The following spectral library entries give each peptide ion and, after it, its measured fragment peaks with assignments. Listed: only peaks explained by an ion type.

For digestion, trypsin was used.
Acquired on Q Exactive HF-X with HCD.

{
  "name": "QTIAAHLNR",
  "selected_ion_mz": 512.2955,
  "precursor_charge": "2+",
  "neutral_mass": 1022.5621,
  "msms": [
  {"mz": 681.389, "intensity": 100, "label": "y6"},
  {"mz": 503.787, "intensity": 96, "label": "precursor-NH3++"},
  {"mz": 503.291, "intensity": 87, "label": "precursor-H2O++"},
  {"mz": 794.473, "intensity": 62, "label": "y7"},
  {"mz": 539.312, "intensity": 57, "label": "y4"},
  {"mz": 610.351, "intensity": 57, "label": "y5"},
  {"mz": 212.106, "intensity": 39, "label": "b2-H2O"},
  {"mz": 402.252, "intensity": 32, "label": "y3"},
  {"mz": 175.122, "intensity": 28, "label": "y1"},
  {"mz": 110.073, "intensity": 24, "label": "imm. H"},
  {"mz": 230.117, "intensity": 22, "label": "b2"},
  {"mz": 341.196, "intensity": 21, "label": "y6++"},
  {"mz": 326.175, "intensity": 21, "label": "b3-NH3"},
  {"mz": 289.166, "intensity": 20, "label": "y2"},
  {"mz": 270.159, "intensity": 19, "label": "y4++"},
  {"mz": 397.215, "intensity": 18, "label": "b4-NH3"},
  {"mz": 305.677, "intensity": 17, "label": "y5++"},
  {"mz": 397.739, "intensity": 17, "label": "y7++"},
  {"mz": 202.120, "intensity": 15, "label": "a2"},
  {"mz": 325.191, "intensity": 15, "label": "b3-H2O"},
  {"mz": 895.523, "intensity": 15, "label": "y8"},
  {"mz": 158.095, "intensity": 14, "label": "y1-NH3"},
  {"mz": 101.073, "intensity": 10, "label": "a1"},
  {"mz": 213.090, "intensity": 10, "label": "b2-NH3"},
  {"mz": 396.232, "intensity": 8, "label": "b4-H2O"},
  {"mz": 664.366, "intensity": 8, "label": "y6-NH3"},
  {"mz": 605.315, "intensity": 8, "label": "b6-NH3"}
]
}
Confidence: 99%

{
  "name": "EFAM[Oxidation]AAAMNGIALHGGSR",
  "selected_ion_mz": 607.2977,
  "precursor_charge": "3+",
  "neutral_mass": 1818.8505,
  "msms": [
  {"mz": 697.383, "intensity": 100, "label": "y7"},
  {"mz": 249.127, "intensity": 92, "label": "a2"},
  {"mz": 110.073, "intensity": 84, "label": "imm. H"},
  {"mz": 513.260, "intensity": 81, "label": "y5"},
  {"mz": 376.199, "intensity": 66, "label": "y4"},
  {"mz": 330.149, "intensity": 63, "label": "b3-H2O"},
  {"mz": 120.083, "intensity": 46, "label": "imm. F"},
  {"mz": 981.537, "intensity": 45, "label": "y10"},
  {"mz": 626.345, "intensity": 44, "label": "y6"},
  {"mz": 477.185, "intensity": 41, "label": "b4-H2O"},
  {"mz": 277.122, "intensity": 39, "label": "b2"},
  {"mz": 867.494, "intensity": 39, "label": "y9"},
  {"mz": 219.083, "intensity": 38, "label": "internal AM[Oxidation]"},
  {"mz": 592.312, "intensity": 33, "label": "y12++"},
  {"mz": 627.830, "intensity": 31, "label": "y13++"},
  {"mz": 348.160, "intensity": 30, "label": "b3"},
  {"mz": 556.792, "intensity": 29, "label": "y11++"},
  {"mz": 663.354, "intensity": 29, "label": "y14++"},
  {"mz": 104.055, "intensity": 26, "label": "imm. M"},
  {"mz": 491.273, "intensity": 25, "label": "y10++"},
  {"mz": 290.121, "intensity": 23, "label": "internal AM[Oxidation]A"},
  {"mz": 143.083, "intensity": 21, "label": "internal AA"},
  {"mz": 259.112, "intensity": 19, "label": "b2-H2O"},
  {"mz": 257.133, "intensity": 19, "label": "y5++"},
  {"mz": 143.120, "intensity": 19, "label": "internal GI-CO"},
  {"mz": 214.122, "intensity": 17, "label": "internal AAA"},
  {"mz": 171.115, "intensity": 16, "label": "internal GI"},
  {"mz": 810.475, "intensity": 16, "label": "y8"},
  {"mz": 349.198, "intensity": 14, "label": "y7++"},
  {"mz": 736.871, "intensity": 14, "label": "y15++"},
  {"mz": 361.157, "intensity": 13, "label": "internal AM[Oxidation]AA"},
  {"mz": 115.089, "intensity": 13, "label": "internal AA-CO"},
  {"mz": 175.121, "intensity": 13, "label": "y1"},
  {"mz": 203.088, "intensity": 13, "label": "internal AM"}
]
}
Confidence: 98%

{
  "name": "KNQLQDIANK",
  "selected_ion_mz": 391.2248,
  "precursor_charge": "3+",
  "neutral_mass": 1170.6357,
  "msms": [
  {"mz": 129.104, "intensity": 100, "label": "y1-H2O"},
  {"mz": 332.198, "intensity": 97, "label": "y3"},
  {"mz": 371.208, "intensity": 89, "label": "b3"},
  {"mz": 560.311, "intensity": 79, "label": "y5"},
  {"mz": 131.083, "intensity": 71, "label": "y2++"},
  {"mz": 101.073, "intensity": 60, "label": "imm. Q"},
  {"mz": 147.115, "intensity": 58, "label": "y1"},
  {"mz": 261.159, "intensity": 58, "label": "y2"},
  {"mz": 445.284, "intensity": 46, "label": "y4"},
  {"mz": 354.182, "intensity": 39, "label": "b3-NH3"},
  {"mz": 484.297, "intensity": 39, "label": "b4"},
  {"mz": 113.073, "intensity": 37, "label": "b2-H2O++"},
  {"mz": 671.344, "intensity": 34, "label": "y6-NH3"},
  {"mz": 226.122, "intensity": 33, "label": "b2-NH3"},
  {"mz": 467.270, "intensity": 31, "label": "b4-NH3"},
  {"mz": 727.380, "intensity": 29, "label": "b6"},
  {"mz": 688.381, "intensity": 28, "label": "y6"},
  {"mz": 130.088, "intensity": 27, "label": "y1-NH3"},
  {"mz": 243.147, "intensity": 25, "label": "b2"},
  {"mz": 353.200, "intensity": 22, "label": "b3-H2O"}
]
}
Confidence: 99%

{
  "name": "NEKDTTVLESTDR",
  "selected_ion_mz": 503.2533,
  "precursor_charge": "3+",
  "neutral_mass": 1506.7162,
  "msms": [
  {"mz": 607.277, "intensity": 100, "label": "y5"},
  {"mz": 175.122, "intensity": 96, "label": "y1"},
  {"mz": 478.232, "intensity": 92, "label": "y4"},
  {"mz": 102.057, "intensity": 83, "label": "imm. E"},
  {"mz": 720.363, "intensity": 70, "label": "y6"},
  {"mz": 788.390, "intensity": 36, "label": "b7"},
  {"mz": 671.309, "intensity": 28, "label": "b6-H2O"},
  {"mz": 589.266, "intensity": 26, "label": "y5-H2O"},
  {"mz": 391.200, "intensity": 18, "label": "y3"},
  {"mz": 511.272, "intensity": 17, "label": "y9++"},
  {"mz": 507.246, "intensity": 17, "label": "b9-NH3++"}
]
}
Confidence: 99%

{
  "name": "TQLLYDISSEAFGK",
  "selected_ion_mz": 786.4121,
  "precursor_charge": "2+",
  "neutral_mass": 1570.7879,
  "msms": [
  {"mz": 230.117, "intensity": 100, "label": "b2"},
  {"mz": 343.202, "intensity": 62, "label": "b3"},
  {"mz": 1116.534, "intensity": 45, "label": "y10"},
  {"mz": 1229.620, "intensity": 23, "label": "y11"},
  {"mz": 1342.704, "intensity": 22, "label": "y12"},
  {"mz": 953.470, "intensity": 21, "label": "y9"},
  {"mz": 725.356, "intensity": 18, "label": "y7"},
  {"mz": 136.077, "intensity": 14, "label": "imm. Y"},
  {"mz": 838.440, "intensity": 12, "label": "y8"},
  {"mz": 422.244, "intensity": 10, "label": "y4"},
  {"mz": 351.207, "intensity": 9, "label": "y3"},
  {"mz": 456.287, "intensity": 8, "label": "b4"},
  {"mz": 204.137, "intensity": 8, "label": "y2"},
  {"mz": 199.183, "intensity": 7, "label": "internal LL-CO"},
  {"mz": 227.178, "intensity": 7, "label": "internal LL"},
  {"mz": 638.321, "intensity": 7, "label": "y6"},
  {"mz": 212.106, "intensity": 5, "label": "b2-H2O"},
  {"mz": 201.126, "intensity": 5, "label": "internal IS"},
  {"mz": 120.082, "intensity": 4, "label": "imm. F"},
  {"mz": 147.115, "intensity": 4, "label": "y1"},
  {"mz": 202.121, "intensity": 4, "label": "a2"},
  {"mz": 551.289, "intensity": 4, "label": "y5"},
  {"mz": 325.192, "intensity": 4, "label": "b3-H2O"},
  {"mz": 129.104, "intensity": 4, "label": "y1-H2O"},
  {"mz": 505.275, "intensity": 4, "label": "internal LLYD"},
  {"mz": 326.175, "intensity": 4, "label": "b3-NH3"},
  {"mz": 348.159, "intensity": 4, "label": "internal EAF"},
  {"mz": 428.294, "intensity": 3, "label": "a4"},
  {"mz": 392.189, "intensity": 3, "label": "internal LYD"},
  {"mz": 101.072, "intensity": 3, "label": "imm. Q"},
  {"mz": 242.153, "intensity": 3, "label": "internal QL"},
  {"mz": 173.131, "intensity": 3, "label": "internal IS-CO"}
]
}
Confidence: 99%